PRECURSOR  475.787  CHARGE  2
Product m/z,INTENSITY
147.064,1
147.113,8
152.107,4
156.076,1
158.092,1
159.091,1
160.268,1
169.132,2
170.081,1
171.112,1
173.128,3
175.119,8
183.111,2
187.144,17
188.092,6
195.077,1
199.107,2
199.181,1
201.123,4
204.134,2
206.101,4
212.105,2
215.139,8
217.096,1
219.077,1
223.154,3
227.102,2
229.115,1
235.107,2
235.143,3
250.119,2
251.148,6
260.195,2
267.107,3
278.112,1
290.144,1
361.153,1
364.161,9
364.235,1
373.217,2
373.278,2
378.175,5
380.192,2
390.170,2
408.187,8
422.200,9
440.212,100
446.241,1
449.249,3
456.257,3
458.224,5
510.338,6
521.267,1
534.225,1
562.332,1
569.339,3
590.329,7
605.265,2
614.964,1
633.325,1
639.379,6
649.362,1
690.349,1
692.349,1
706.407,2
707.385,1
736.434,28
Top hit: LTPEHLIK, probability 0.99
PTMs: none; Chemical formula: C44H75N11O12; Neutral mass: 949.559 Da; Residues whose order the peaks leave open: L1-T2
Explained peaks:
- 147.113: y1
- 260.195: y2
- 373.278: y3
- 510.338: y4
- 639.379: y5
- 736.434: y6
- 215.139: b2
- 187.144: a2
- 364.161: int(PEH)
- 364.235: int(HLI)
- 380.192: int(EHL)
- 590.329: int(PEHLI)

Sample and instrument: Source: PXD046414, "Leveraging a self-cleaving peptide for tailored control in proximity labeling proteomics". Sample source (organism): Homo sapiens. Sample details: material: cells; extract: streptavidin pull-down of biotinylated proteins. Digestion was done with trypsin. Analysis was carried out on Q Exactive HF. Multiply charged fragments may be listed at their singly charged m/z, since the data were charge-deconvoluted.